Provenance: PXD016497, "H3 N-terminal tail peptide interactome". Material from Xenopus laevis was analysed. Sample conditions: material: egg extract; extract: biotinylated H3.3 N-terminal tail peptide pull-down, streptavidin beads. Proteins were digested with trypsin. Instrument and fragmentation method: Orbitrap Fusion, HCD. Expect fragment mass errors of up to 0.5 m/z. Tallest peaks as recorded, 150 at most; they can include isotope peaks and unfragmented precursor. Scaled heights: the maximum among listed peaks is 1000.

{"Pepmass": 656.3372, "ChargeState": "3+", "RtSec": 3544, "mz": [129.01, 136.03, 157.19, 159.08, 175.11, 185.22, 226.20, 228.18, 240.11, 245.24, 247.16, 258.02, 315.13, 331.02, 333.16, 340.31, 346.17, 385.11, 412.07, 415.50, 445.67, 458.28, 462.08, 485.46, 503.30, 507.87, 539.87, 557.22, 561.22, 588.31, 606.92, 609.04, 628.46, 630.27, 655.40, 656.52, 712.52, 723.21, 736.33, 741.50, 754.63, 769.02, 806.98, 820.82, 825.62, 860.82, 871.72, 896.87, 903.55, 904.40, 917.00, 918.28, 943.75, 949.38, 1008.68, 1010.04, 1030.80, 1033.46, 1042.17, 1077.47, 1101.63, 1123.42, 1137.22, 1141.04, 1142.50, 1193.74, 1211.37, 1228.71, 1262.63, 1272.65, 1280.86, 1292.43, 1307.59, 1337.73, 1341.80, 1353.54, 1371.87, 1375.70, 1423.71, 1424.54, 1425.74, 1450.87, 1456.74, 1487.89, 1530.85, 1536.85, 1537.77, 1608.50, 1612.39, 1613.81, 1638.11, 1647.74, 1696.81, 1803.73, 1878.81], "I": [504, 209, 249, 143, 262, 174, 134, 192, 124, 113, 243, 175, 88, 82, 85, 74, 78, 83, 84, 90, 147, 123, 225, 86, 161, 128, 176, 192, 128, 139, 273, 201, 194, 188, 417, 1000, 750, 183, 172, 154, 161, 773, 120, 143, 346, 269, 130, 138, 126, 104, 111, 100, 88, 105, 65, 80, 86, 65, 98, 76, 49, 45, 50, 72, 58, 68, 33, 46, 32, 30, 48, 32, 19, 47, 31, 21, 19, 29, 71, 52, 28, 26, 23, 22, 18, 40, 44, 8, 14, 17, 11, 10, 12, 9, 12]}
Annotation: 247.16 is y(2), 539.87 is b(9)(2+), 588.31 is b(10)-H2O(2+), 712.52 is b(12)(2+), 769.02 is b(13)(2+), 825.62 is b(14)(2+), 860.82 is b(15)(2+), 949.38 is b(8), 1193.74 is b(10), 1423.71 is b(12), 1424.54 is b(12) isotope, 1536.85 is b(13), 1537.77 is b(13) isotope
Putative peptide: KRIEPPVEEDDDIIALD, confident, 99%
Mods: none
Elemental formula: C85H139N21O32
Theoretical neutral mass: 1965.9895 Da
Bonds covered: 7 of 16
Precursor neutral mass: 1965.990 Da
Residues whose order the peaks leave open: K1-E8, L16-D17